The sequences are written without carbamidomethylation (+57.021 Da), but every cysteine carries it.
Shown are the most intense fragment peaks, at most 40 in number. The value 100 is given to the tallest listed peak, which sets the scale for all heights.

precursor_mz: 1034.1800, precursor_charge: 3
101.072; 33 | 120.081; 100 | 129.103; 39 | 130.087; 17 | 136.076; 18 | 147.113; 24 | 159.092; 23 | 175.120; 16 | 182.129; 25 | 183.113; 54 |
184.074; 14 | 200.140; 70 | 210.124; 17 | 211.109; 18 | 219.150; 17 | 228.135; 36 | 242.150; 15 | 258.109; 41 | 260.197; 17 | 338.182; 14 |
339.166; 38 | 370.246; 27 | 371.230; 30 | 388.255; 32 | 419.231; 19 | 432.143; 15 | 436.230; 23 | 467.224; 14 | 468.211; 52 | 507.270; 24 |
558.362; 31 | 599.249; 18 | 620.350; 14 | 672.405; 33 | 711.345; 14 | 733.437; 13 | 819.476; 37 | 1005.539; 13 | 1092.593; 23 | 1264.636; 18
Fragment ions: y1+ = 147.113, y2+ = 260.197, y3+ = 388.255, y5+ = 558.362, y6+ = 672.405, y7+ = 819.476, y9+ = 1092.593, y11+ = 1264.636, b2+ = 228.135, y1-H2O+ = 129.103, y1-NH3+ = 130.087, y3-H2O+ = 370.246, y3-NH3+ = 371.230, b2-H2O+ = 210.124, b2-NH3+ = 211.109, b3-H2O+ = 338.182, b3-NH3+ = 339.166, b4-H2O+ = 467.224, b4-NH3+ = 468.211, b5-NH3+ = 599.249, b6-H2O+ = 711.345, a1+ = 101.072, a2+ = 200.140, internal-IQ = 242.150, internal-QE = 258.109, F immonium = 120.081, W immonium = 159.092
Likeliest peptide: QVQEMLTDKTSLFVDTGDSWFNGIQLK
Confidence in the match: good, 90%
Modifications: none
Chemical formula: C138H214N34O45S
Theoretical neutral mass: 3099.5223 Da
Cleavages seen: 9 of 26
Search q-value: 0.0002
Neutral mass: 3099.518 Da

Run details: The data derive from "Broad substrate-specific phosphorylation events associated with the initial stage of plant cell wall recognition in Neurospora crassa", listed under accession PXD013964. Organism: Neurospora crassa. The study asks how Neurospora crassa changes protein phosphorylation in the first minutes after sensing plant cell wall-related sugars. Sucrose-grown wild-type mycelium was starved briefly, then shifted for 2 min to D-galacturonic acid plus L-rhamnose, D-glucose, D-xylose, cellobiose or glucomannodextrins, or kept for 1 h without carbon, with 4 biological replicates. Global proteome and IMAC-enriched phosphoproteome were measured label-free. Recorded for this sample: strain: FGSC 2489; genotype: wild type; medium: Vogel's salts, pre-grown on 2% sucrose; treatment: D-galacturonic acid + L-rhamnose; dose: 1 mM each; time: 2 minute. Enzyme used for proteolysis: trypsin. Measured on Q Exactive.